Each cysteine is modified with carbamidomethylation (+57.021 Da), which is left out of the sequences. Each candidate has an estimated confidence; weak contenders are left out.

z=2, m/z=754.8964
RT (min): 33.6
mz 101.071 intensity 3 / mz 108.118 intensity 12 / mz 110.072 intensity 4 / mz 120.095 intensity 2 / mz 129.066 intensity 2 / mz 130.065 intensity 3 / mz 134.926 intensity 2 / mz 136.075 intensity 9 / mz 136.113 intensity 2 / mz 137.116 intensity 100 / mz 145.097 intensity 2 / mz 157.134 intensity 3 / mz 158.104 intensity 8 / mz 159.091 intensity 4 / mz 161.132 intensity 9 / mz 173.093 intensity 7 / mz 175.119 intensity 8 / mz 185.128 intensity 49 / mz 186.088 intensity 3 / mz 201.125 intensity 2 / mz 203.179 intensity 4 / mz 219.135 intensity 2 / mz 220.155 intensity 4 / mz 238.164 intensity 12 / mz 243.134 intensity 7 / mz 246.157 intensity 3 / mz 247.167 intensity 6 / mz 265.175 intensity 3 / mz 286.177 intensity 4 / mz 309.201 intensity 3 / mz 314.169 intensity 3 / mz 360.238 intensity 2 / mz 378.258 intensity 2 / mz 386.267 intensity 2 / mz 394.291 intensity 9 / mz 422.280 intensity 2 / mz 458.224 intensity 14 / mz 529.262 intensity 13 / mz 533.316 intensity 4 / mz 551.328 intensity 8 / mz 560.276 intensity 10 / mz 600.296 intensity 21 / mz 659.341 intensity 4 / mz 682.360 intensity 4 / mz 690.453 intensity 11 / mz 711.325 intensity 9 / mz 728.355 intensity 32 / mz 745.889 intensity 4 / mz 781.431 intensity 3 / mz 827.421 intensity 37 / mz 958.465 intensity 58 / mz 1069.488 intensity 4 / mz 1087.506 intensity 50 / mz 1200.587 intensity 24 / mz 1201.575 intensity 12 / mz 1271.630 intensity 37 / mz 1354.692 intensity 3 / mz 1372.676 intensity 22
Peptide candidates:
  K[Label:13C(6)15N(2)]TALEMVQAAGTDR[Label:13C(6)15N(4)]	confident
Theoretical neutral mass: 1507.7783 Da
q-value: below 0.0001
Labelled peaks: 185.128 (y1) | 458.224 (y4) | 529.262 (y5) | 600.296 (y6) | 728.355 (y7) | 827.421 (y8) | 958.465 (y9) | 1087.506 (y10) | 1200.587 (y11) | 1271.630 (y12) | 1372.676 (y13) | 238.164 (b2) | 309.201 (b3) | 422.280 (b4) | 551.328 (b5) | 682.360 (b6) | 781.431 (b7) | 711.325 (y7-17) | 1069.488 (y10-18) | 220.155 (b2-18) | 533.316 (b5-18) | 394.291 (a4) | 745.889 (p-18^2) | 129.066 (int. AG) | 145.097 (int. TA-28) | 173.093 (int. TA) | 243.134 (int. LE) | 286.177 (int. TAL) | 314.169 (int. ALE) | 101.071 (immonium Q)

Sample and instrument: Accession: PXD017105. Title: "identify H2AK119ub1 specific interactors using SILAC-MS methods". Origin (species): Homo sapiens. The sample: strain: HEK293T; material: nuclear extract pull-down; extract: mononucleosome pull-down, in-gel digest; bait: H2AK119ub1 mononucleosome and unmodified H2A mononucleosome mixed. The digesting enzyme was trypsin. Instrument: Q Exactive; fragmentation: HCD.